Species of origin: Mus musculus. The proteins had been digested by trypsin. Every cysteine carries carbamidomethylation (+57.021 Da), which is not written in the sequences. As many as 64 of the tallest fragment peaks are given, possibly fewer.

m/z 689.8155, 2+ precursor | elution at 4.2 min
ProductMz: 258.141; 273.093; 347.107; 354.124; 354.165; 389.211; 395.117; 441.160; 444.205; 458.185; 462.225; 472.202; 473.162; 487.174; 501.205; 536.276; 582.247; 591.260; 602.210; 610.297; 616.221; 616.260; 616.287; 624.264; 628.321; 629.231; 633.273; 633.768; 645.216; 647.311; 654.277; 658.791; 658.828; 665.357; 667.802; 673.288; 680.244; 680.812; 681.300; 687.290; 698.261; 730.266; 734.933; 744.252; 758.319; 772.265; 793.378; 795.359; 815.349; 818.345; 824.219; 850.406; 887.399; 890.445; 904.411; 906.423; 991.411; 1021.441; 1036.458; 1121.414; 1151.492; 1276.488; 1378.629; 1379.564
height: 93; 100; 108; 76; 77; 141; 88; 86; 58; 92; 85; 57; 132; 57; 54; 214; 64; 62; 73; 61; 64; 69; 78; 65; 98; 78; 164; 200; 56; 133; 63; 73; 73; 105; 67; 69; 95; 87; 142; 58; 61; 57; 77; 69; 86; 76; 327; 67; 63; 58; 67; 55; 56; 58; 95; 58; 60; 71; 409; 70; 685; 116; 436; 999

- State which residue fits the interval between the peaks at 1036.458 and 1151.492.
  The gap comes to 115.034. The residue that fits is aspartate (D), residue mass 115.027.

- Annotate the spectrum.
  y3 = 389.211, y4 = 536.276, y6 = 793.378, y8 = 1036.458, y9 = 1151.492, y10++ = 633.273, b4 = 458.185, y2-NH3 = 258.141, y5-NH3 = 647.311, y7-NH3 = 904.411, y10-H2O++ = 624.264, b4-NH3 = 441.160, b6-NH3 = 698.261, parent-H2O++ = 680.812, parent-NH3++ = 681.300, internal-NDDQ = 473.162, y10++ isotope = 633.768

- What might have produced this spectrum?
  INDDQEQFNQK
ID confidence: 0.99